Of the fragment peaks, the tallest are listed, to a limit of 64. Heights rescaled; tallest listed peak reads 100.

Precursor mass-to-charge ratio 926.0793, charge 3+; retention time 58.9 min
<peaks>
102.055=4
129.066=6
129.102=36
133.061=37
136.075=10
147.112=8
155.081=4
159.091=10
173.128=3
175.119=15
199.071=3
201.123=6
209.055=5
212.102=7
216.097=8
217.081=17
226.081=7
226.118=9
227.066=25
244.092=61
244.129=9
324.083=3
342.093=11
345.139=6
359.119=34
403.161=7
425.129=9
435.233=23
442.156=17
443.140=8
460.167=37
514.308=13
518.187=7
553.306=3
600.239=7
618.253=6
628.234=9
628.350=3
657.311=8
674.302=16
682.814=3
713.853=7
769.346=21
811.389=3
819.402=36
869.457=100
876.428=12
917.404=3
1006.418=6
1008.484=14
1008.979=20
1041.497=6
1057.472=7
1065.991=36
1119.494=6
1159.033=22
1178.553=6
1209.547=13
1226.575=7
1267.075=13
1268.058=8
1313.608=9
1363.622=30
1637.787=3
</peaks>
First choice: DQDTWDYTNPNLSGQGDPGSNPNKR (99%)
PTMs: none | Chemical formula: C115H170N36O45 | Precursor error: +1.4 ppm | Cleavages seen: 15 of 24 | Taxon: Homo sapiens | Stretches of unproven order: D1-Q2, Y7-T8, P10-N11, G14-Q15, G16-D17, P18-S20, P22-K24
What each peak is: Y immonium (136.075), internal PG (155.081), W immonium (159.091), internal LS-CO (173.128), y1 (175.119), internal DT-H2O (199.071), internal LS (201.123), internal NP (212.102), a2 (216.097), internal DT (217.081), b2-H2O (226.081), b2-NH3 (227.066), b2 (244.092), b3-NH3 (342.093), internal QDT (345.139), b3 (359.119), internal DTW (403.161), y8^2 (435.233), b4-H2O (442.156), b4-NH3 (443.140), b4 (460.167), y4 (514.308), internal DTWD (518.187), b5-H2O (628.234), y5 (628.350), y13^2 (657.311), y14^2 (713.853), y16^2 (819.402), y8 (869.457), y17^2 (876.428), y19^2 (1008.484), y19^2 isotope (1008.979), y10 (1041.497), y20-NH3^2 (1057.472), y20^2 (1065.991), y21^2 (1159.033), y22^2 (1209.547), y12 (1226.575), y23^2 (1267.075), y13 (1313.608), y16 (1637.787)

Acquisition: The sample material stems from Homo sapiens. Conditions of this sample: method: strong cation exchange fractionation; extract: strong cation exchange peptide fraction; fraction: SCX fraction 3. Fragmentation | HCD.